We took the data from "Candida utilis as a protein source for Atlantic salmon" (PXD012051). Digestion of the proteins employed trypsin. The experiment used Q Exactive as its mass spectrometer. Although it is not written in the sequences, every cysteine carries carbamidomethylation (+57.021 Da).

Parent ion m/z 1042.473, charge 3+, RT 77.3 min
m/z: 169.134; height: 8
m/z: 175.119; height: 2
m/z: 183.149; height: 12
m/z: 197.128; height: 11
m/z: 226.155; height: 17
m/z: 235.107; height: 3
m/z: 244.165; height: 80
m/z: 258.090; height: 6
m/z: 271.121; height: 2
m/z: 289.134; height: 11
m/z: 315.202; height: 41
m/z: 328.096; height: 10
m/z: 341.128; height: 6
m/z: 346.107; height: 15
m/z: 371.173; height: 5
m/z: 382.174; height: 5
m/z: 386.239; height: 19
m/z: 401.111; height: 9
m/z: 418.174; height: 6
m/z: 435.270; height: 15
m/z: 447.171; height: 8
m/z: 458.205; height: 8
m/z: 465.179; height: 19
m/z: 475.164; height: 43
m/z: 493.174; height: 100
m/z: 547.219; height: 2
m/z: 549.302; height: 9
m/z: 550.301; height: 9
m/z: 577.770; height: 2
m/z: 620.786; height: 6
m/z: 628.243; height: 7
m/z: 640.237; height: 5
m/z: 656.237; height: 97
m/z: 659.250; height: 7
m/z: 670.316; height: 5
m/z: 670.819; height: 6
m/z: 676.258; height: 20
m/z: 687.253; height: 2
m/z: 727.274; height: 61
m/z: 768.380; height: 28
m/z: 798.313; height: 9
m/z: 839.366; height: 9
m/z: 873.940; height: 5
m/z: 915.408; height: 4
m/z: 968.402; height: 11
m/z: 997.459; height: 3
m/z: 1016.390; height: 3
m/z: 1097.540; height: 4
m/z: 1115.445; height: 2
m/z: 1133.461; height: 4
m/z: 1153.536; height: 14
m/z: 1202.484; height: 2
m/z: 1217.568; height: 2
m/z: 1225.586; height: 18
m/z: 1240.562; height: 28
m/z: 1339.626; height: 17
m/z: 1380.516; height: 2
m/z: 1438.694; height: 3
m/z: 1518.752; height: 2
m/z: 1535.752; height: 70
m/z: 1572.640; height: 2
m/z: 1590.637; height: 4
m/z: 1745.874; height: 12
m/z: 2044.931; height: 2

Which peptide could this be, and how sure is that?
EECKEPCTVSCPIPVVSGKECEDIFR
Chance of being right: 0.99
Could also be: none

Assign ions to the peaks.
1535.75 -> y13, 1240.56 -> y10, 768.38 -> y13 2+, 676.26 -> b5, 1225.59 -> y21 2+, 1339.63 -> y11, 435.27 -> y3, 1153.54 -> y9, 1745.87 -> y15, 968.40 -> y7, 839.37 -> y6, 550.30 -> y4, 401.11 -> b3-H2O, 458.21 -> int. PCTV, 670.82 -> y11 2+ iso1, 620.79 -> y10 2+, 418.17 -> int. ECK, 371.17 -> int. CPI, 670.32 -> y11 2+, 1133.46 -> b9, 1590.64 -> b13, 1438.69 -> y12, 1016.39 -> b8-H2O, 547.22 -> b4, 1380.52 -> b11, 1572.64 -> b13-H2O, 1115.45 -> b9-H2O, 175.12 -> y1, 1202.48 -> b10-H2O

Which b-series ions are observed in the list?
b4, b5, b9, b11 and b13.